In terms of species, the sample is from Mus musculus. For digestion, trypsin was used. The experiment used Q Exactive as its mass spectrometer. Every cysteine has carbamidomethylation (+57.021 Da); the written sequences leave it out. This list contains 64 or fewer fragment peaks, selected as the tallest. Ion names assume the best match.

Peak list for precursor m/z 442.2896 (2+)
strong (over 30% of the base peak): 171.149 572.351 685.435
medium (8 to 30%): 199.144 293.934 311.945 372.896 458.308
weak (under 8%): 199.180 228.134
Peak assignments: 458.31 y4+, 572.35 y5+, 685.44 y6+, 199.14 b2+, 171.15 a2+, 228.13 int(IN)
Candidate: VVINLIGR
How sure: 0.85
PTMs: none; Error: -0.5 ppm; Matched intensity: 81%; Bond coverage: 3 of 7; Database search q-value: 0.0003; Protein match: NADH dehydrogenase [ubiquinone] 1 alpha subcomplex subunit 9, mitochondrial (Ndufa9, Q9DC69); Residues: 125-132; Observed mass: 882.565 Da; Termini: one end was not made by the enzyme